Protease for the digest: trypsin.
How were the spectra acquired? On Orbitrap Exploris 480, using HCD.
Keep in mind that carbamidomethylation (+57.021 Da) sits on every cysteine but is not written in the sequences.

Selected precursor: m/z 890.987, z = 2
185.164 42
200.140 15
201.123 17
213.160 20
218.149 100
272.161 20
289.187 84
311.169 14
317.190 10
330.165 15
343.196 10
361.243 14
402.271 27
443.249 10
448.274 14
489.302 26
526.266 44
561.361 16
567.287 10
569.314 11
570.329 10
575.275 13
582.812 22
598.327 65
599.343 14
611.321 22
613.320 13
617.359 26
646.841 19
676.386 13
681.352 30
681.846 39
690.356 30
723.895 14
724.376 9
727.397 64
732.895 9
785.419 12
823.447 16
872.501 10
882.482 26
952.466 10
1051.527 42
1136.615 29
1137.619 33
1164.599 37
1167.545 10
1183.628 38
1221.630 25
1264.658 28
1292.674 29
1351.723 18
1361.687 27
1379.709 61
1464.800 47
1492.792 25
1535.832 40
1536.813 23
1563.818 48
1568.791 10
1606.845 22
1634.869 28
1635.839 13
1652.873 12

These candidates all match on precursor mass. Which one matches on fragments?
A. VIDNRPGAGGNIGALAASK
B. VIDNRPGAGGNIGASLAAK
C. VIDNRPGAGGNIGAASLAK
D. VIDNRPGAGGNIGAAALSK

Answer: B

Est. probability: 99%
Fragment matches: a2 = 185.164, y2-H2O = 200.140, y2-NH3 = 201.123, b2 = 213.160, y2 = 218.149, y3-NH3 = 272.161, y3 = 289.187, internal ASLA = 343.196, y4 = 402.271, y5 = 489.302, b11 2+ = 526.266, b12 2+ = 582.812, b5 = 598.327, y7-H2O = 599.343, b13 2+ = 611.321, y7 = 617.359, b14 2+ = 646.841, b15-H2O 2+ = 681.352, b15-NH3 2+ = 681.846, b15 2+ = 690.356, y16 2+ = 727.397, b8 = 823.447, p-NH3 2+ = 882.482, b11 = 1051.527, a12 = 1136.615, a12 isotope = 1137.619, b12 = 1164.599, y14 = 1183.628, b13 = 1221.630, b14 = 1292.674, b15-H2O = 1361.687, b15 = 1379.709, a16 = 1464.800, b16 = 1492.792, a17 = 1535.832, b17 = 1563.818, y17 = 1568.791, b18 = 1634.869